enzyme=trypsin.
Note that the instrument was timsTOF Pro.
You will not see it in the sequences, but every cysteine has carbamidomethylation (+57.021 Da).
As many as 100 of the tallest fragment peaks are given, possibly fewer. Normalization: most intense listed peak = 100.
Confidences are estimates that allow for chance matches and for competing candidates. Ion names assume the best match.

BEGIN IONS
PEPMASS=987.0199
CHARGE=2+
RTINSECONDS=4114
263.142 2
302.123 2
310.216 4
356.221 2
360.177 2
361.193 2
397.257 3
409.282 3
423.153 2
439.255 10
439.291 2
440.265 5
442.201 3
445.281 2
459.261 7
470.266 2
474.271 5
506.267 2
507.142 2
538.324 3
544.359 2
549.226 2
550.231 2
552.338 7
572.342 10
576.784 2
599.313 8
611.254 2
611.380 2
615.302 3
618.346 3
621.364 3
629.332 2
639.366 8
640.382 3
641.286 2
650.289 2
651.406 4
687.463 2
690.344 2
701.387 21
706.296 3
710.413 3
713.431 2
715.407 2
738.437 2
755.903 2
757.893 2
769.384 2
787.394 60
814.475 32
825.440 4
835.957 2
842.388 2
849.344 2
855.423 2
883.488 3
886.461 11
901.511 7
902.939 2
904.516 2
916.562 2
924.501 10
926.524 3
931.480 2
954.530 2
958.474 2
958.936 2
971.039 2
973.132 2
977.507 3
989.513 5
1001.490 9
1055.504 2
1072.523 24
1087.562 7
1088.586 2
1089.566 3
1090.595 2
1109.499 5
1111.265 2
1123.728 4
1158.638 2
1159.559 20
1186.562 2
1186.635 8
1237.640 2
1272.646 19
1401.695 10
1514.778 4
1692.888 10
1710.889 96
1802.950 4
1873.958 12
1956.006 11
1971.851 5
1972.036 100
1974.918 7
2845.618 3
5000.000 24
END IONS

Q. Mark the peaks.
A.
1710.889,y16
787.394,y7
814.475,b7
1072.523,y10
701.387,b6
1159.559,y11
1272.646,y12
1873.958,y17
886.461,y8
1692.888,y16-H2O
572.342,b5
1401.695,y13
439.255,int PVLE
1001.490,y9
1186.635,b11
901.511,b8
459.261,b4
1087.562,b10
552.338,int PVLEL
474.271,y4
1514.778,y14
883.488,b8-H2O
356.221,int LEL
641.286,int PSEQAQ
769.384,y7-H2O
263.142,b2
690.344,y6
757.893,y14++
1158.638,a11
954.530,b9-H2O
1055.504,y10-NH3

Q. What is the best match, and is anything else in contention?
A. VYPVLELSADVPSEQAQK
Reliability: very high, 99%
Close rivals: -